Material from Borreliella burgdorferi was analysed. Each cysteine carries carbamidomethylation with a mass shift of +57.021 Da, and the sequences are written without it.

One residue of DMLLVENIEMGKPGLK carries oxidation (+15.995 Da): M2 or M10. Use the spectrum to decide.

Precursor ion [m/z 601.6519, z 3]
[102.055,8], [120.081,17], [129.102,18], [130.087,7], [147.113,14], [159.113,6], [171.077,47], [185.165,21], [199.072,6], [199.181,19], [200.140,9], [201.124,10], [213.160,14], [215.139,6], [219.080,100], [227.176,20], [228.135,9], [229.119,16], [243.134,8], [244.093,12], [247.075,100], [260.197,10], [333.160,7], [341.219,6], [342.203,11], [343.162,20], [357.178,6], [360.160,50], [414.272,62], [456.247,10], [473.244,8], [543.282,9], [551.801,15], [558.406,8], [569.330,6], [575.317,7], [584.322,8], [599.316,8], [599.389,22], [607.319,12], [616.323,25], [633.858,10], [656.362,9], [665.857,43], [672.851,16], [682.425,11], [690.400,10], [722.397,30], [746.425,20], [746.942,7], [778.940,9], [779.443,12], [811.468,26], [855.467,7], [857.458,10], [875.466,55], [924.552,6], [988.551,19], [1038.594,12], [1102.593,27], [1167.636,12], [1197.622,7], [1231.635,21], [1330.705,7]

Looking at b2 at 247.075, b3 at 360.160 and y8 at 875.466, the match is with M10, not with M2. M10 bears the modification, and the peptide is DMLLVENIEM(ox)GKPGLK.

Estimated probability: 99%
Explained peaks:
m/z 219.080: a2
m/z 247.075: b2
m/z 414.272: y4
m/z 875.466: y8
m/z 360.160: b3
m/z 665.857: y12++
m/z 722.397: y13++
m/z 1102.593: y10
m/z 811.468: y8-CH4SO
m/z 616.323: y11++
m/z 599.389: y6
m/z 1231.635: y11
m/z 185.165: internal-LV-CO
m/z 343.162: internal-VEN
m/z 746.425: y7
m/z 227.176: internal-LL
m/z 199.181: internal-LL-CO
m/z 988.551: y9
m/z 129.102: y1-H2O
m/z 229.119: internal-VE
m/z 551.801: y10++
m/z 213.160: internal-LV
m/z 147.113: y1
m/z 1167.636: y11-CH4SO
m/z 1038.594: y10-CH4SO
m/z 779.443: y14++ M+1
m/z 607.319: y11-H2O++
m/z 244.093: internal-EN
m/z 682.425: y7-CH4SO
m/z 342.203: internal-LVE
m/z 260.197: y2
m/z 201.124: internal-VE-CO
m/z 857.458: y8-H2O
m/z 633.858: y12-CH4SO++
m/z 456.247: internal-LVEN
m/z 690.400: y13-CH4SO++
m/z 778.940: y14++
m/z 228.135: internal-NI
m/z 200.140: internal-NI-CO
m/z 584.322: y11-CH4SO++
m/z 473.244: b4
m/z 243.134: internal-IE
m/z 102.055: imm(E)
m/z 1330.705: y12
m/z 333.160: internal-M(ox)GK
m/z 130.087: y1-NH3
m/z 746.942: y14-CH4SO++
m/z 357.178: internal-ENI
m/z 159.113: y3++
m/z 215.139: internal-IE-CO
m/z 924.552: y9-CH4SO